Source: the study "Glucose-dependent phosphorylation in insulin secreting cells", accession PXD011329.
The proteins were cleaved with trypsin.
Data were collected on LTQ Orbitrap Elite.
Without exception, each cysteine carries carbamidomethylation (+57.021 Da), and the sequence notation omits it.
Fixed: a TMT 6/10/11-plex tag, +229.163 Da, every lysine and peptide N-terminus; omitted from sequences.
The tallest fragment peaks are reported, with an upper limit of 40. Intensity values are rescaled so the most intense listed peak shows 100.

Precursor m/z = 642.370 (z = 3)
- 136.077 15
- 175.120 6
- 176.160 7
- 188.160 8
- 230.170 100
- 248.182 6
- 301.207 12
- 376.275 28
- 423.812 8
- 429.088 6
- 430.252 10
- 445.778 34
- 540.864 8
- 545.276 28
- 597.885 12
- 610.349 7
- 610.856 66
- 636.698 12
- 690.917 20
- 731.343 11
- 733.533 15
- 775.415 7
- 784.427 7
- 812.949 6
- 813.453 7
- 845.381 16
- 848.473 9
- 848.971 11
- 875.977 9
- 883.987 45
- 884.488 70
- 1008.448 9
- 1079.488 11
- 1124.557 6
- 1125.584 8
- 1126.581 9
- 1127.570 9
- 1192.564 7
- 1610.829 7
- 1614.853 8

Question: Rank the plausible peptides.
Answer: AEDGENYAIKK
Conf.: 99%

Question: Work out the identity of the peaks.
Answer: immonium Y at 136.077, cleaved tag at 230.170, b(1) at 301.207, y(1) at 376.275, y(3)++ at 423.812, b(2) at 430.252, y(5)++ at 540.864, b(3) at 545.276, y(6)++ at 597.885, precursor-NH3+++ at 636.698, y(8)++ at 690.917, b(5) at 731.343, y(2) at 733.533, b(10)++ at 775.415, y(10)++ at 812.949, y(10)++ M+1 at 813.453, b(6) at 845.381, b(7) at 1008.448, b(8) at 1079.488, b(9) at 1192.564

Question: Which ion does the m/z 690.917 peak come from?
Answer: You are looking at y(8)++ at m/z 690.917, which corresponds to the last 8 residues (GENYAIKK), charge 2+.